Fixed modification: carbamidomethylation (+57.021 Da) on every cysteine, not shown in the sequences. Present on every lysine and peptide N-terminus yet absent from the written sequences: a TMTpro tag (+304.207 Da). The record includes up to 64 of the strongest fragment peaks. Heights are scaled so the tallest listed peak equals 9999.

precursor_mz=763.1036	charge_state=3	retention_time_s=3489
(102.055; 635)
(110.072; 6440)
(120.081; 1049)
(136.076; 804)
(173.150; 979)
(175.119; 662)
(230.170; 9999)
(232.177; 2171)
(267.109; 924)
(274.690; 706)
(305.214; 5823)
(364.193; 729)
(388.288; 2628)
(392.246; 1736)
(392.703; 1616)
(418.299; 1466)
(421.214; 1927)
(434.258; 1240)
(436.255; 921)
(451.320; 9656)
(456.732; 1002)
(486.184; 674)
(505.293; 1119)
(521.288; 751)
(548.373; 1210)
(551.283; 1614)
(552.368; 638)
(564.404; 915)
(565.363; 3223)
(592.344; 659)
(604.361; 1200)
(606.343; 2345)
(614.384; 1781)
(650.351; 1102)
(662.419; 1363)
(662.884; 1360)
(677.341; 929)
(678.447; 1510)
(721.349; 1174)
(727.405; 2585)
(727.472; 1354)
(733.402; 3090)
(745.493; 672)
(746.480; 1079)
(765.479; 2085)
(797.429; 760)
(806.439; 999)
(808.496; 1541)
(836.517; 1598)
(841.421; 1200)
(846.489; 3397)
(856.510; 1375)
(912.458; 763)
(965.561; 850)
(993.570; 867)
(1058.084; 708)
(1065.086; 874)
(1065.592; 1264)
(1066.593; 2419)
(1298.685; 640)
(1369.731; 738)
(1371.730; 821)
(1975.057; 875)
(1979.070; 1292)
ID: EAVELPLTHHELYK (very strong, 99%)
Modifications: only the fixed ones
Calculated monoisotopic mass: 2286.2869 Da
Mass error: +0.9 ppm
Explained intensity: 35%
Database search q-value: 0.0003
Measured neutral mass: 2286.289 Da
Residues whose order the peaks leave open: P6-H9
Interpreted peaks: 451.320 -> y1+ | 614.384 -> y2+ | 727.472 -> y3+ | 856.510 -> y4+ | 993.570 -> y5+ | 434.258 -> b1+ | 505.293 -> b2+ | 604.361 -> b3+ | 733.402 -> b4+ | 846.489 -> b5+ | 102.055 -> Imm-E | 110.072 -> Imm-H | 136.076 -> Imm-Y | 305.214 -> whole tag

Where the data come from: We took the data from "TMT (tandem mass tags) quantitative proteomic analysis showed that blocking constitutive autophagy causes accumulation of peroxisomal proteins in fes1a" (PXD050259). The sample was taken from Arabidopsis thaliana. The study asks how autophagy contributes to acquired thermotolerance in Arabidopsis lacking the HSP70 co-chaperone FES1a. atg7 and atg7 fes1a seedlings were heat-acclimated, exposed to lethal heat stress and allowed to recover for 24 h, with unstressed seedlings as controls, in three biological replicates. Proteomes were compared by TMT quantitative proteomics. Conditions of this sample: material: seedlings; medium: MS solid medium. Proteolysis was carried out with trypsin. Run on Q Exactive HF, fragmented with HCD.